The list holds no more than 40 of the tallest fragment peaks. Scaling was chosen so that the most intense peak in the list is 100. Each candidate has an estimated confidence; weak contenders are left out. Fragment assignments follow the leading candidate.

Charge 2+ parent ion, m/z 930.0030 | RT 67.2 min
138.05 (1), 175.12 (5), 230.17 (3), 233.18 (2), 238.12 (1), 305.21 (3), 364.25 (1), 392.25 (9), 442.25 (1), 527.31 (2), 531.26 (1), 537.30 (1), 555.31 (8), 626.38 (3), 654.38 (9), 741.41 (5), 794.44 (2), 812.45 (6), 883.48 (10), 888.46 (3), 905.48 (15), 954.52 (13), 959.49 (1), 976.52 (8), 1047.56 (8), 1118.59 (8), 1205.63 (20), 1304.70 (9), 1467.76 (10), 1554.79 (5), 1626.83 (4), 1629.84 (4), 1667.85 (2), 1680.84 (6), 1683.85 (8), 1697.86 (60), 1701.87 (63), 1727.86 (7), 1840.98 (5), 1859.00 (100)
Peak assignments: 175.12 = y1, 905.48 = y8, 976.52 = y9, 1047.56 = y10, 1118.59 = y11, 1205.63 = y12, 1304.70 = y13, 1467.76 = y14, 392.25 = b1, 555.31 = b2, 654.38 = b3, 741.41 = b4, 812.45 = b5, 883.48 = b6, 954.52 = b7, 888.46 = y8-NH3, 959.49 = y9-NH3, 537.30 = b2-H2O, 794.44 = b5-H2O, 1667.85 = b14-NH3, 364.25 = a1, 527.31 = a2, 626.38 = a3, 1859.00 = parent, 531.26 = int(PSAFQ), 305.21 = whole tag
Peptide: [+304.2071]-SYVSAAAPSAFQSLR (0.99)
Mods: a TMTpro tag on the N-terminus | Molecular formula: C77[13C]7H132N20[15N]2O25 | Precursor mass error: +0.3 ppm | Explained intensity: 61% | Bonds covered: 8 of 14 | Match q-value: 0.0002 | Source protein: Ankyrin-3 (Ank3, O70511) | Residues: 1779-1793 | Organism: Rattus norvegicus | Measured neutral mass: 1857.991 Da | Residues whose order the peaks leave open: P8-L14

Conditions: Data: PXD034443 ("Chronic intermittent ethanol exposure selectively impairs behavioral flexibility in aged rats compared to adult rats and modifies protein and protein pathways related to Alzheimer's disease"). Origin (species): Rattus norvegicus. The sample: material: hippocampus; time: aged (70 weeks old at start); tmt mix: ethanol gavage and water gavage rats; fraction: 8. The enzyme used for digestion was trypsin. Acquisition was done on Q Exactive HF.